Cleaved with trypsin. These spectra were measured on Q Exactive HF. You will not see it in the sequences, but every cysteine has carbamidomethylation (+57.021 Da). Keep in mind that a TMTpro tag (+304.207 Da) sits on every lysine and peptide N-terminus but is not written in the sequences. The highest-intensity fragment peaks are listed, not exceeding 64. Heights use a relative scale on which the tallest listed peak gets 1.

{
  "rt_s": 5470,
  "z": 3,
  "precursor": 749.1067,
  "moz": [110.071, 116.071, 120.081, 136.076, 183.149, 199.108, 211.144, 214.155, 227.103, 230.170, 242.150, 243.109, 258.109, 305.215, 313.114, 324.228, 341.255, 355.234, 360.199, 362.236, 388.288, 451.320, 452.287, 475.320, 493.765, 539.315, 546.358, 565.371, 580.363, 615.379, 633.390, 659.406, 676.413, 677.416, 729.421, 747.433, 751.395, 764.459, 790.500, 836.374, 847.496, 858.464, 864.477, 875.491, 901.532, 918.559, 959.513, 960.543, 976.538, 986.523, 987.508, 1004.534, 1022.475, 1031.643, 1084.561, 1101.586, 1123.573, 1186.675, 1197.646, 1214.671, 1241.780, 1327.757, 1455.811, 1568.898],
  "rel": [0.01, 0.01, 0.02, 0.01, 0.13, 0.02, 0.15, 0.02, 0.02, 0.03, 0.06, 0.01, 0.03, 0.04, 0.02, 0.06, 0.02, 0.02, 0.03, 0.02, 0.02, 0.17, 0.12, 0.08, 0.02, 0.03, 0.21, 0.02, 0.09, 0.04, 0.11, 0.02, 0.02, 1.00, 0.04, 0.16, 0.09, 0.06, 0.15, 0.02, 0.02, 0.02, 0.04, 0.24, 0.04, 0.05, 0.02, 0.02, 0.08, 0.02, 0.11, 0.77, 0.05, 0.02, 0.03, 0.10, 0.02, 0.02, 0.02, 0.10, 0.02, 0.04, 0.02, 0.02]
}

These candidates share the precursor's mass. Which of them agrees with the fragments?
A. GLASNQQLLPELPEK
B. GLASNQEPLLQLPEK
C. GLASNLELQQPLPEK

Pick B, GLASNQEPLLQLPEK.

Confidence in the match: very strong
Assignments: 451.320 -> y(1), 580.363 -> y(2), 677.416 -> y(3), 790.500 -> y(4), 918.559 -> y(5), 1031.643 -> y(6), 1241.780 -> y(8), 362.236 -> b(1), 475.320 -> b(2), 546.358 -> b(3), 633.390 -> b(4), 747.433 -> b(5), 875.491 -> b(6), 1004.534 -> b(7), 1101.586 -> b(8), 1214.671 -> b(9), 1327.757 -> b(10), 1455.811 -> b(11), 1568.898 -> b(12), 659.406 -> y(3)-H2O, 901.532 -> y(5)-NH3, 615.379 -> b(4)-H2O, 729.421 -> b(5)-H2O, 858.464 -> b(6)-NH3, 986.523 -> b(7)-H2O, 987.508 -> b(7)-NH3, 1084.561 -> b(8)-NH3, 1197.646 -> b(9)-NH3, 847.496 -> a(6), 976.538 -> a(7), 1186.675 -> a(9), 183.149 -> int. PL-CO, 199.108 -> int. EP-CO, 211.144 -> int. PL, 214.155 -> int. LQ-CO, 227.103 -> int. EP, 242.150 -> int. LQ, 243.109 -> int. NQ, 258.109 -> int. QE, 324.228 -> int. PLL, 355.234 -> int. LLQ, 452.287 -> int. PLLQ, 565.371 -> int. PLLQL, 305.215 -> tag ion